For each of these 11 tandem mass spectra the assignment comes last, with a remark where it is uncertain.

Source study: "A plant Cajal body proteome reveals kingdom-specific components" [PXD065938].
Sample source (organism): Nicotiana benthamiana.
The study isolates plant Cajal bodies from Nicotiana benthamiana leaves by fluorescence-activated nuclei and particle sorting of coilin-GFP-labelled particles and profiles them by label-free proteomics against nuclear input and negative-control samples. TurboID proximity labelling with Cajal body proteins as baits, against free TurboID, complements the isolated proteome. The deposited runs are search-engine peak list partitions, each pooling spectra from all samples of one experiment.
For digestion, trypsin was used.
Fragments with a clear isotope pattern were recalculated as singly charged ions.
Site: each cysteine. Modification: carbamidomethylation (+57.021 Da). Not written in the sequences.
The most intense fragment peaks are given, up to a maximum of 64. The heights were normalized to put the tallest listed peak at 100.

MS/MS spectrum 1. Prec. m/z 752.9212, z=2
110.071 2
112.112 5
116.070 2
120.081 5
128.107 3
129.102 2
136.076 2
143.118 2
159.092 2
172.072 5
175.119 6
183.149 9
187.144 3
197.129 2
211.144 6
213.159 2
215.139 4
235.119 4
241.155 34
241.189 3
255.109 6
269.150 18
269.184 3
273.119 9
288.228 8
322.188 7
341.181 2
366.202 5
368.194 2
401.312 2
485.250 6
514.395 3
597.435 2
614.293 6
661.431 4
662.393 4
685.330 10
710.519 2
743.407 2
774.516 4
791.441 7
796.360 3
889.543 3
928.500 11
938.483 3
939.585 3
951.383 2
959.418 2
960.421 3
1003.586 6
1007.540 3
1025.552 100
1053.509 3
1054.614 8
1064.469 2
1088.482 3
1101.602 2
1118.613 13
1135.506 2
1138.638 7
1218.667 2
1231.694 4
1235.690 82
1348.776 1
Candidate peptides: no confident match
Observed mass: 1503.828 Da

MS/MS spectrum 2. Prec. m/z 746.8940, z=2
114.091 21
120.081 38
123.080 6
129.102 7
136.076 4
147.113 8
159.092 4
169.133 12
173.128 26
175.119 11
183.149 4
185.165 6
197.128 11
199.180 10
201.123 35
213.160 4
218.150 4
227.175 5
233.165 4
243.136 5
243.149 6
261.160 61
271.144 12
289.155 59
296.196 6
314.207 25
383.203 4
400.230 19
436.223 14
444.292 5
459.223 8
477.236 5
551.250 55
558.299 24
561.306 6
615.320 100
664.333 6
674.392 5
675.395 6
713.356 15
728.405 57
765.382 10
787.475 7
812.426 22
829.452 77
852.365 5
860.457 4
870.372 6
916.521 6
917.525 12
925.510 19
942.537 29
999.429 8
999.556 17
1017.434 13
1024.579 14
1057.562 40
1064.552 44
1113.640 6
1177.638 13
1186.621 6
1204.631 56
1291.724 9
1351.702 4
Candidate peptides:
* [Acetyl]-VFFDLTIGGTPAGR [80%]
* something else [20%]
Observed mass: 1491.773 Da
Identified fragments: a1 at 114.09; immonium F at 120.08; y1 at 175.12; a2 at 261.16; b2-H2O at 271.14; b2 at 289.16; y4-NH3 at 383.20; y4 at 400.23; b3 at 436.22; int. FDLT at 477.24; b4 at 551.25; y6 at 558.30; y7 at 615.32; b5 at 664.33; y8 at 728.41; b6 at 765.38; y9-NH3 at 812.43; y9 at 829.45; b7-H2O at 860.46; y10-NH3 at 925.51; y10 at 942.54; y11 at 1057.56; y12-H2O at 1186.62; y12 at 1204.63; y13 at 1351.70

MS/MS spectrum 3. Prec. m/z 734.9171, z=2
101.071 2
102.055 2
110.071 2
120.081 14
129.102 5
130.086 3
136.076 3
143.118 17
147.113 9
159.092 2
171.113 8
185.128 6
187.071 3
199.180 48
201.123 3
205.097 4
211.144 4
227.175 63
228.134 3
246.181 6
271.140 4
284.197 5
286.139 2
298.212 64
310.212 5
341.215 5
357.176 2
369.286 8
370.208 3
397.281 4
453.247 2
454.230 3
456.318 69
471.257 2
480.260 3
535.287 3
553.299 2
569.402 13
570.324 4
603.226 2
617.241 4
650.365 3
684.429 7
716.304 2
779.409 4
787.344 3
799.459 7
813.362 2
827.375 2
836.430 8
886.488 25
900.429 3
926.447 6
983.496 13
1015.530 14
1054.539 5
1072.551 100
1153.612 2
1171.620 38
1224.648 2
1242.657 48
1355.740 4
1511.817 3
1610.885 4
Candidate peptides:
* ILAVGESDDIPLVK [75%]
* something else [25%]
Observed mass: 1467.820 Da
Identified fragments: immonium E at 102.06; y1-H2O at 129.10; y1-NH3 at 130.09; int. AV-CO at 143.12; y1 at 147.11; int. AV at 171.11; int. LA at 185.13; int. GE at 187.07; a2 at 199.18; int. IP at 211.14; b2 at 227.18; int. AVG at 228.13; y2 at 246.18; int. LAV at 284.20; int. VGE at 286.14; b3 at 298.21; int. PLV at 310.21; int. AVGE at 357.18; a4 at 369.29; b4 at 397.28; y4 at 456.32; y5 at 569.40; y6 at 684.43; y7 at 799.46; y8 at 886.49; b9 at 900.43; y9 at 1015.53; y10-H2O at 1054.54; y10 at 1072.55; y11-H2O at 1153.61; y11 at 1171.62; y12-H2O at 1224.65; y12 at 1242.66; y13 at 1355.74

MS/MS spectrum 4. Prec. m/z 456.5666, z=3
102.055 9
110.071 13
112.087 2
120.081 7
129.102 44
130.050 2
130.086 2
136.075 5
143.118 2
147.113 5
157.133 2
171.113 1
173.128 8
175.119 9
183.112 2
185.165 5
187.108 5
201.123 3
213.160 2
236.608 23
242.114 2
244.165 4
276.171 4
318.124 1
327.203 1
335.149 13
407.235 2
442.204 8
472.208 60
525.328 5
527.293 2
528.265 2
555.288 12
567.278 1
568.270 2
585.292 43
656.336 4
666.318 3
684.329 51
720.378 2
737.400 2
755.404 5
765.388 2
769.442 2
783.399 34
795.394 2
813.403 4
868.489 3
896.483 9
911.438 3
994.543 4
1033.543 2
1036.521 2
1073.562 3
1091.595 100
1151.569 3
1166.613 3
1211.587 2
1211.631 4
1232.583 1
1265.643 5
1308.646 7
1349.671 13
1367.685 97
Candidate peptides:
* [Acetyl]-NRELEVIHCR [80%]
* something else [20%]
Observed mass: 1366.678 Da
Identified fragments: immonium E at 102.06; immonium H at 110.07; immonium R-NH3 at 112.09; y1 at 175.12; int. VI-CO at 185.17; int. VI at 213.16; y3^2 at 236.61; y2-NH3 at 318.12; y2 at 335.15; b3 at 442.20; y3 at 472.21; a4 at 527.29; y8^2 at 528.27; b4 at 555.29; y4-H2O at 567.28; y4-NH3 at 568.27; y4 at 585.29; a5 at 656.34; b5-H2O at 666.32; b5 at 684.33; a6 at 755.40; b6-H2O at 765.39; b6 at 783.40; y6-H2O at 795.39; y6 at 813.40; a7 at 868.49; b7 at 896.48; b8 at 1033.54; y9 at 1211.63; prec at 1367.69

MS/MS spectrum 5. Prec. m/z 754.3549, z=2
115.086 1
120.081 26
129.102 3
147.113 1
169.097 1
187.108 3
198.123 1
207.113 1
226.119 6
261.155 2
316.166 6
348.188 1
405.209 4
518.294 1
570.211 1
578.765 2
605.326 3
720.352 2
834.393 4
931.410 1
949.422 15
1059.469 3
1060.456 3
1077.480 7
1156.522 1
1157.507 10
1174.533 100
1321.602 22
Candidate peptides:
* VSFPQN[Deamidated]NDSLGSNK [95%]
Observed mass: 1506.695 Da
Identified fragments: immonium F at 120.08; y1-H2O at 129.10; y1 at 147.11; b2-H2O at 169.10; b2 at 187.11; int. PQ-CO at 198.12; int. PQ at 226.12; y2 at 261.16; b3-H2O at 316.17; y3 at 348.19; y4 at 405.21; y5 at 518.29; y11-H2O^2 at 578.77; y6 at 605.33; y7 at 720.35; y8 at 834.39; y9-H2O at 931.41; y9 at 949.42; y10-H2O at 1059.47; y10-NH3 at 1060.46; y10 at 1077.48; y11-H2O at 1156.52; y11-NH3 at 1157.51; y11 at 1174.53; y12 at 1321.60

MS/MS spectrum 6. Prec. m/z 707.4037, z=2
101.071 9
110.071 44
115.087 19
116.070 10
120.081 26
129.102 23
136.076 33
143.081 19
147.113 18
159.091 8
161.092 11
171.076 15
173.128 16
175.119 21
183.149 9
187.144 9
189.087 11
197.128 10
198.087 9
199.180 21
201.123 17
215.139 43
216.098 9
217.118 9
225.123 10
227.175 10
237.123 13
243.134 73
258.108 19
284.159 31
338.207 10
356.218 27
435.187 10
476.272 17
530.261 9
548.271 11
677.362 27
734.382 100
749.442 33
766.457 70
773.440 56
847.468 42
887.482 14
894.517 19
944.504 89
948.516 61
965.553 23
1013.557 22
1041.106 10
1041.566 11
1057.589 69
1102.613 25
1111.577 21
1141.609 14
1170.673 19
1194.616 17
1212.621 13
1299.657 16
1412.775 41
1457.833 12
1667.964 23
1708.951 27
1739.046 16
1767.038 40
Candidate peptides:
* ELILGNPTVTVEK selected as M+1 [99%]
Observed mass: 1412.793 Da (M+1 peak)
Identified fragments: y1-H2O at 129.10; y1 at 147.11; a2 at 215.14; b2-H2O at 225.12; b2 at 243.13; b3-H2O at 338.21; b3 at 356.22; y4 at 476.27; y7 at 773.44; y8 at 887.48; y9 at 944.50; y10 at 1057.59; y11 at 1170.67

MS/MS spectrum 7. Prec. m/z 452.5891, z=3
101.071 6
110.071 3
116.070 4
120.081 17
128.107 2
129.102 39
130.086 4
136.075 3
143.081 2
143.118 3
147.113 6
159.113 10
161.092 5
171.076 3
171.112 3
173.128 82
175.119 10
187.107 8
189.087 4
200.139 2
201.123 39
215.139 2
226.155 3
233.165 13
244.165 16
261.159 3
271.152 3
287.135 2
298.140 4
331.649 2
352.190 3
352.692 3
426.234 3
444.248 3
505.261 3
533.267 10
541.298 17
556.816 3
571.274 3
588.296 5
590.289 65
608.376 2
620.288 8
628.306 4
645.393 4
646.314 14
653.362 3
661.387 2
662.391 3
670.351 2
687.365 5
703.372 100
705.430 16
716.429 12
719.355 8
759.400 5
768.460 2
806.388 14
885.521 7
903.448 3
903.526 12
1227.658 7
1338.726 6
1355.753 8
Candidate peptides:
* KDGSTVVKPAEPK [40%]
* something else [60%]
Observed mass: 1354.745 Da
Identified fragments: y1-H2O at 129.10; y1-NH3 at 130.09; y1 at 147.11; y3^2 at 187.11; y2-H2O at 226.16; y2 at 244.17; y5^2 at 271.15; y4-H2O at 426.23; y4 at 444.25; y5 at 541.30; y11^2 at 556.82; b6-NH3 at 571.27; b6 at 588.30; b7 at 687.37; y7 at 768.46; y12 at 1227.66; prec at 1355.75

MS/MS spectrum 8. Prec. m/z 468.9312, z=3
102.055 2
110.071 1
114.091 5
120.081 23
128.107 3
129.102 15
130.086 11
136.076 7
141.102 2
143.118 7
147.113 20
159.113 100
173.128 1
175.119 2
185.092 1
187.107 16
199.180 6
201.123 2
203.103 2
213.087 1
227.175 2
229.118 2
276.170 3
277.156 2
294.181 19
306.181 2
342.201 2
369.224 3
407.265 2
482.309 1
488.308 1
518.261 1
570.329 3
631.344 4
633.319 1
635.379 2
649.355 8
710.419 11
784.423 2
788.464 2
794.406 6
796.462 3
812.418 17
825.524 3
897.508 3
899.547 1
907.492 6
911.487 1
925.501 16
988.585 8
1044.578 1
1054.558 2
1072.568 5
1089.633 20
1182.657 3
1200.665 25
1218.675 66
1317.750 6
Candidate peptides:
* SVETYK[Methyl]IYIFK [90%]
Observed mass: 1403.772 Da
Identified fragments: immonium E at 102.06; immonium F at 120.08; y1-H2O at 129.10; y1-NH3 at 130.09; immonium Y at 136.08; y1 at 147.11; a2 at 159.11; b2 at 187.11; int. VE-CO at 201.12; int. VE at 229.12; y2-H2O at 276.17; y2-NH3 at 277.16; y2 at 294.18; int. YK[Methyl] at 306.18; y3 at 407.27; y4 at 570.33; y6 at 825.52; y7 at 988.59; y8 at 1089.63; y9-H2O at 1200.67; y9 at 1218.68; y10 at 1317.75

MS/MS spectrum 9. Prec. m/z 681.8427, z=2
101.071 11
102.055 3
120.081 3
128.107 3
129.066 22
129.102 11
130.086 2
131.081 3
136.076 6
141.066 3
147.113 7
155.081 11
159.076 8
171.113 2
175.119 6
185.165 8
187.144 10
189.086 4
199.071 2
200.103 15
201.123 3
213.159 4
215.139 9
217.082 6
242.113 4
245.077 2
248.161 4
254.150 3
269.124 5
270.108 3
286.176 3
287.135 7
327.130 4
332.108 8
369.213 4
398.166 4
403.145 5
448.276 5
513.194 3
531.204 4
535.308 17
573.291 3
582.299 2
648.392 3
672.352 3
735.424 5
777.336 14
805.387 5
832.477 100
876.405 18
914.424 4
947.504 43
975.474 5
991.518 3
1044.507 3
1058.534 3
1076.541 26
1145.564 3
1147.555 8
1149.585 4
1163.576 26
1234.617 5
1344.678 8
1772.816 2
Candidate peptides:
* AAGSEDPSISSLTK [60%]
* AGASEDPSISSLTK [15%]
* something else [25%]
Observed mass: 1361.671 Da
Identified fragments, taking the likeliest candidate: int. AG-CO at 101.07; immonium E at 102.06; int. AG at 129.07; y1-H2O at 129.10; y1-NH3 at 130.09; y1 at 147.11; int. LT-CO at 187.14; int. SE-CO at 189.09; int. SE-H2O at 199.07; b3 at 200.10; int. SI at 201.12; int. LT at 215.14; int. SE at 217.08; int. ED at 245.08; y2 at 248.16; b4-H2O at 269.12; b4 at 287.14; int. SED at 332.11; b5-H2O at 398.17; y4 at 448.28; b6-H2O at 513.19; b6 at 531.20; y5 at 535.31; y11-H2O^2 at 573.29; y6 at 648.39; y7 at 735.42; y8 at 832.48; y9 at 947.50; y10-H2O at 1058.53; y10 at 1076.54; y11-H2O at 1145.56; y11 at 1163.58

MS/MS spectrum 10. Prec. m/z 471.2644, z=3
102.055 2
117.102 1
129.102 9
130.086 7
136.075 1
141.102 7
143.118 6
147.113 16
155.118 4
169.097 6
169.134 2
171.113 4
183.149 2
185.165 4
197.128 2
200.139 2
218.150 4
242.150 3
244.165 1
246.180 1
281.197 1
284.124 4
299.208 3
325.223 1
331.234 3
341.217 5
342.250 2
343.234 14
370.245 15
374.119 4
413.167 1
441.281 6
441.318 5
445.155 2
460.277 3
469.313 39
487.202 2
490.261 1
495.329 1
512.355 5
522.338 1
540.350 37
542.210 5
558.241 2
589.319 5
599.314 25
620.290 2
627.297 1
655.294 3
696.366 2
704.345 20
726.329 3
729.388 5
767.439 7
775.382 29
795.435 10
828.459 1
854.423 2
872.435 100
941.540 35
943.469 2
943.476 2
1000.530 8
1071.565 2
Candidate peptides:
* KAVAVAPADEELAK [75%]
* something else [25%]
Observed mass: 1410.771 Da
Identified fragments: immonium E at 102.06; y1-H2O at 129.10; y1-NH3 at 130.09; b3-H2O^2 at 141.10; int. AV-CO at 143.12; y1 at 147.11; int. AP at 169.10; int. AV at 171.11; b2 at 200.14; y2 at 218.15; int. AVA at 242.15; b3-H2O at 281.20; int. PAD at 284.12; b3 at 299.21; y3 at 331.23; int. AVAV at 341.22; a4 at 342.25; b4 at 370.25; int. DEE at 374.12; int. PADE at 413.17; a5 at 441.32; int. ADEE at 445.16; y4 at 460.28; b5 at 469.31; int. DEEL at 487.20; a6 at 512.36; b6-H2O at 522.34; b6 at 540.35; int. PADEE at 542.21; y5 at 589.32; int. PADEEL at 655.29; y6 at 704.35; y7 at 775.38; y8-H2O at 854.42; y8 at 872.44; y9 at 943.48

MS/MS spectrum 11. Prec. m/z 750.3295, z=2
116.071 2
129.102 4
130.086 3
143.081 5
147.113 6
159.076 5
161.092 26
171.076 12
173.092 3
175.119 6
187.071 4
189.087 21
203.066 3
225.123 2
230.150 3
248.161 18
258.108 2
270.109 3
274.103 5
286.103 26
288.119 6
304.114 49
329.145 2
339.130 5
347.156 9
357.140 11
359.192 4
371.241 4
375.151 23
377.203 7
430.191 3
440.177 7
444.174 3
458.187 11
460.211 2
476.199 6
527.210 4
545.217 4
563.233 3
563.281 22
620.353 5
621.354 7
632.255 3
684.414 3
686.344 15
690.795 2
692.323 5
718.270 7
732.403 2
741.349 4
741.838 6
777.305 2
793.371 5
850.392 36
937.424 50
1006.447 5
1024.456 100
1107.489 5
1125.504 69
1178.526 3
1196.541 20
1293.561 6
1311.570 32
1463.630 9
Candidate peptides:
* TSDATSSGTEWETK [75%]
* something else [25%]
Observed mass: 1498.644 Da
Identified fragments: y1-H2O at 129.10; y1-NH3 at 130.09; y1 at 147.11; int. GT at 159.08; a2 at 161.09; b2-H2O at 171.08; int. AT at 173.09; int. DA at 187.07; b2 at 189.09; int. SD at 203.07; y2-H2O at 230.15; y2 at 248.16; int. DAT-H2O at 270.11; int. SDA at 274.10; b3-H2O at 286.10; int. DAT at 288.12; b3 at 304.11; a4 at 347.16; b4-H2O at 357.14; y3-H2O at 359.19; b4 at 375.15; y3 at 377.20; b5-H2O at 458.19; y8-H2O^2 at 460.21; b5 at 476.20; b6-H2O at 545.22; b6 at 563.23; y4 at 563.28; b7-H2O at 632.26; y13-H2O^2 at 690.80; y5 at 692.32; y6 at 793.37; y7 at 850.39; y8 at 937.42; y9-H2O at 1006.45; y9 at 1024.46; y10-H2O at 1107.49; y10 at 1125.50; y11-H2O at 1178.53; y11 at 1196.54; y12-H2O at 1293.56; y12 at 1311.57